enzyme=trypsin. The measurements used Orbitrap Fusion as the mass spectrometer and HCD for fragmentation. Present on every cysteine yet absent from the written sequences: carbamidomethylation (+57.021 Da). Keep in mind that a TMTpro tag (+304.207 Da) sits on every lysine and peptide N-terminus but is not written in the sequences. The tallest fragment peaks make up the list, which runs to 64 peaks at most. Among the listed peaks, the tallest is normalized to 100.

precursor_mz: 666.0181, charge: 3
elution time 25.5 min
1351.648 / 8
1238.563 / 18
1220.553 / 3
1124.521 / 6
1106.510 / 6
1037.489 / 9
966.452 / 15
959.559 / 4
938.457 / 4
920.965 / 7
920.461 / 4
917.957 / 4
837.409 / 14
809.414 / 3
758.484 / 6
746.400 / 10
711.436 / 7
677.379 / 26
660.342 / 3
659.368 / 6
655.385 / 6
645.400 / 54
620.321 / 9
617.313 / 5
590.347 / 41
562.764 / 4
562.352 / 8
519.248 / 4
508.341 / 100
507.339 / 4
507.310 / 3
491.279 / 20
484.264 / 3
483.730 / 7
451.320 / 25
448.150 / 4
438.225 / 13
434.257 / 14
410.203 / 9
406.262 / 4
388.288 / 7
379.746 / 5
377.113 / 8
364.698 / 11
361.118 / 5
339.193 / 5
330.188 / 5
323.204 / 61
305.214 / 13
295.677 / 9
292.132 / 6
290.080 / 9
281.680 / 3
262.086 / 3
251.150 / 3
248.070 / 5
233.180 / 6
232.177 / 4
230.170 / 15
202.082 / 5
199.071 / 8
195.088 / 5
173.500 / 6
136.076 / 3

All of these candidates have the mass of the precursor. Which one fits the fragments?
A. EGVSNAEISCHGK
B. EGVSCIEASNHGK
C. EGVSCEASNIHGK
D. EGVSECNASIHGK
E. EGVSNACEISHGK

EGVSCEASNIHGK (C).

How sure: 0.99
Matched peaks: 195.088 internal-HG | 202.082 internal-SN | 248.070 internal-SC | 251.150 internal-IH | 262.086 internal-CE-CO | 290.080 internal-CE | 305.214 tag ion | 323.204 y3 2+ | 361.118 internal-CEA | 377.113 internal-SCE | 379.746 y4 2+ | 406.262 a1 | 434.257 b1 | 448.150 internal-SCEA | 451.320 y1 | 491.279 b2 | 508.341 y2 | 562.352 a3 | 590.347 b3 | 645.400 y3 | 659.368 b4-H2O | 660.342 y9 2+ | 677.379 b4 | 758.484 y4 | 809.414 a5 | 837.409 b5 | 938.457 a6 | 959.559 y6 | 966.452 b6 | 1037.489 b7 | 1106.510 b8-H2O | 1124.521 b8 | 1220.553 b9-H2O | 1238.563 b9 | 1351.648 b10